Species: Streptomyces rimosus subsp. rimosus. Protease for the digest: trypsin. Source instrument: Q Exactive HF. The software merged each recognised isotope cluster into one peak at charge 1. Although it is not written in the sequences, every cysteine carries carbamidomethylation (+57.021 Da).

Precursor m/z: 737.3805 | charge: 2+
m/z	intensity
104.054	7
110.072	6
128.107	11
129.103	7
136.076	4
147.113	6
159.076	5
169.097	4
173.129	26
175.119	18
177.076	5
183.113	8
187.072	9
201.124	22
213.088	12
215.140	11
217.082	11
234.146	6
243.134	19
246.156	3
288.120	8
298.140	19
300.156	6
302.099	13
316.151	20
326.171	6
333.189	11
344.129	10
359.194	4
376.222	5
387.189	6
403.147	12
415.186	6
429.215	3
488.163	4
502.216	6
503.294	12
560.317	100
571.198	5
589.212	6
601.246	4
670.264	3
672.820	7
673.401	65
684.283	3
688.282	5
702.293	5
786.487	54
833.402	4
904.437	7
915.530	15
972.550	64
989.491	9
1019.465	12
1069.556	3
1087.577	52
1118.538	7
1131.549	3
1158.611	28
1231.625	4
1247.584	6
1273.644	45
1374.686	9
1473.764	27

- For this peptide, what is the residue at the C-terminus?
  The residue is arginine (R).

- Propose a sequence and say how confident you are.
  VTDADGELIGGLSAR (99%)

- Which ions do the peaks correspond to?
  175.119 = y1, 246.156 = y2, 333.189 = y3, 503.294 = y5, 560.317 = y6, 673.401 = y7, 786.487 = y8, 915.530 = y9, 972.550 = y10, 1087.577 = y11, 1158.611 = y12, 1273.644 = y13, 1374.686 = y14, 201.124 = b2, 316.151 = b3, 387.189 = b4, 502.216 = b5, 688.282 = b7, 183.113 = b2-H2O, 298.140 = b3-H2O, 670.264 = b7-H2O, 173.129 = a2, 359.194 = a4, 1473.764 = p, 159.076 = internal SA, 187.072 = internal DA, 215.140 = internal EL-CO, 217.082 = internal TD, 243.134 = internal EL, 288.120 = internal TDA, 300.156 = internal GEL, 302.099 = internal DAD, 403.147 = internal TDAD, 415.186 = internal DGEL

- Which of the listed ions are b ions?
  b2, b3, b4, b5 and b7.